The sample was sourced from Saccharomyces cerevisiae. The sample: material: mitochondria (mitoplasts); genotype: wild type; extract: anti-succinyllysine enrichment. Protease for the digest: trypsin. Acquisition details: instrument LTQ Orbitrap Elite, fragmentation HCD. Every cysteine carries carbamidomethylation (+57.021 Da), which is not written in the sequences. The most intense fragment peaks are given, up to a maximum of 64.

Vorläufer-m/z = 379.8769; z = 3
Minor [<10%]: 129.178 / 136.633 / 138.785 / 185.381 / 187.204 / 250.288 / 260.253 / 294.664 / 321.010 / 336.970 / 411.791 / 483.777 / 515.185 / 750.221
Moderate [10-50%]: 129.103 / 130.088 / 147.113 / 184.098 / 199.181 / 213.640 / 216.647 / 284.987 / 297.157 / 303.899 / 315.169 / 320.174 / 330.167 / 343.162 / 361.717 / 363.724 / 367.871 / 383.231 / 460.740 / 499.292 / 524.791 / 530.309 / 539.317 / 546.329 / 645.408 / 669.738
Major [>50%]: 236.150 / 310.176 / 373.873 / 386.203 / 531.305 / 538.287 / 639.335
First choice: AKDALTK[Succinyl]YK (prob. 99%)
PTMs: succinylation on K7 | Theoretical neutral mass: 1136.6077 Da | Explained intensity: 51% | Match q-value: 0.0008 | Neutral mass: 1136.609 Da | Residues whose order the peaks leave open: A1-D3
Interpreted peaks: 129.10 y1-H2O, 130.09 y1-NH3, 147.11 y1, 297.16 b3-H2O, 310.18 y2, 315.17 b3, 320.17 y4^2+, 330.17 internal TK[Succinyl], 373.87 precursor-H2O^3+, 386.20 b4, 460.74 y7-H2O^2+, 499.29 b5, 524.79 y8-H2O^2+, 538.29 y3, 639.34 y4